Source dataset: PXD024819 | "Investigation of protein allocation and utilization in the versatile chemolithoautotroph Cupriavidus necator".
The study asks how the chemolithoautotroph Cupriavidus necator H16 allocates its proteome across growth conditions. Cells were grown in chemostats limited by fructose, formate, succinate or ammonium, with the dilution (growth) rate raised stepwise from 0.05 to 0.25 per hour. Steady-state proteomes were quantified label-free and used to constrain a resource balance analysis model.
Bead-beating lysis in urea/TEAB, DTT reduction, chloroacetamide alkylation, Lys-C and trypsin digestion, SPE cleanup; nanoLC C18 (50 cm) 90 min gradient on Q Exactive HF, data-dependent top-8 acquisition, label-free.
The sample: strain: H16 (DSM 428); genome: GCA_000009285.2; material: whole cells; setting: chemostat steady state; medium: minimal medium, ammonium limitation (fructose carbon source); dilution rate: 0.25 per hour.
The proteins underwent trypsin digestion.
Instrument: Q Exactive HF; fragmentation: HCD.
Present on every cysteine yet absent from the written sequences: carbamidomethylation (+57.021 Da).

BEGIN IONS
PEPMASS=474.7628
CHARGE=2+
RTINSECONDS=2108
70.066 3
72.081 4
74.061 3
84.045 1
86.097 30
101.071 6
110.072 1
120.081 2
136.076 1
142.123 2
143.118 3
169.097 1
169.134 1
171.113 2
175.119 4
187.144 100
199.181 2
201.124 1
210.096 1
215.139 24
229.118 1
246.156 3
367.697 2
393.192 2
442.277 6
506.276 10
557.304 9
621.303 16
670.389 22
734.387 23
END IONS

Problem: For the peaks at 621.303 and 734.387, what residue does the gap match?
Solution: Between the peaks lies a gap of 113.084, matching leucine or isoleucine (L/I), for which the residue mass is 113.084.

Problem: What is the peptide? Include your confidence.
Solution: TIIDIM(+15.99)AR
Confidence in the match: 0.99

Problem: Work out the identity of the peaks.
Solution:
ion	m/z
a1	74.061
Imm-L/I	86.097
y1	175.119
a2	187.144
ID-CO internal	201.124
b2	215.139
ID internal	229.118
y2	246.156
y6++	367.697
y3	393.192
y4-CH4SO	442.277
y4	506.276
y5-CH4SO	557.304
y5	621.303
y6-CH4SO	670.389
y6	734.387

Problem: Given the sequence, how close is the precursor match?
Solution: The expected m/z is 474.7628, making the error 0.0 ppm.